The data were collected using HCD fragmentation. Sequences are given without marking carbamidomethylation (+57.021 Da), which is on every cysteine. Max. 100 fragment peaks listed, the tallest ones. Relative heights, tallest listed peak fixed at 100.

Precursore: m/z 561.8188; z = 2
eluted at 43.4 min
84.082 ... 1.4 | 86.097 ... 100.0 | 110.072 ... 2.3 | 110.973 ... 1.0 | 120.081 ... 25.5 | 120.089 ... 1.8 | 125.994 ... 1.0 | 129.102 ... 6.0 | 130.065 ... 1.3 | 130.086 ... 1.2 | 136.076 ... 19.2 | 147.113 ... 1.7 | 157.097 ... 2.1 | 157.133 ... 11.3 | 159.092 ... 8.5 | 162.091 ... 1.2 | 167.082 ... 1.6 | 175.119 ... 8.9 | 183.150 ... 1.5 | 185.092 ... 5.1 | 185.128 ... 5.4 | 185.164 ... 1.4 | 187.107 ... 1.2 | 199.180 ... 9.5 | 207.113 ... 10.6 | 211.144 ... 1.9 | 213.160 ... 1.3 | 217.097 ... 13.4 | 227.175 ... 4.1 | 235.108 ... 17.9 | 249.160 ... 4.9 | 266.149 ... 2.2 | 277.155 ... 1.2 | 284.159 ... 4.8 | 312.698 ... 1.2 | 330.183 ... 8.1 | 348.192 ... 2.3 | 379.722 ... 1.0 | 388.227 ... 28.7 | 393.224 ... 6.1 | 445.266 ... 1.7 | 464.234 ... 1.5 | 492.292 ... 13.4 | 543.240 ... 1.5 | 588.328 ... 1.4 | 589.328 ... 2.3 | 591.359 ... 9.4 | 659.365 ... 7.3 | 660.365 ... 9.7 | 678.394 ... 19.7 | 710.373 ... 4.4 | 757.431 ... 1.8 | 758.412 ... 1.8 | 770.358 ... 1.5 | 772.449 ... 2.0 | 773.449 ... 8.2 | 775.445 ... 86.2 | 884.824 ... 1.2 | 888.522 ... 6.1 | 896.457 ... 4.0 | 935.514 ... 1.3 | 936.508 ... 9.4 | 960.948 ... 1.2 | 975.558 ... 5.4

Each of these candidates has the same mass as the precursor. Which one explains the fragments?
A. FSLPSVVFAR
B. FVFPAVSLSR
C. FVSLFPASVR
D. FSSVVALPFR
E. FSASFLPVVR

A, FSLPSVVFAR.

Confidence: very strong
What each peak is: 86.097 (L/I immonium), 120.081 (F immonium), 157.097 (int(PS-CO)), 167.082 (int(PS-H2O)), 175.119 (y1), 183.150 (int(LP-CO)), 185.092 (int(PS)), 187.107 (int(SV)), 207.113 (a2), 211.144 (int(LP)), 217.097 (b2-H2O), 235.108 (b2), 266.149 (int(PSV-H2O)), 284.159 (int(PSV)), 330.183 (b3-H2O), 348.192 (b3), 388.227 (y7^2), 393.224 (y3), 492.292 (y4), 591.359 (y5), 678.394 (y6), 757.431 (y7-H2O), 758.412 (y7-NH3), 775.445 (y7), 888.522 (y8), 975.558 (y9)
Apparently also in the isolation window: ALYLANWIR (2+), giving 185.128 (b2), 588.328 (y4), 659.365 (y5), 772.449 (y6), 935.514 (y7)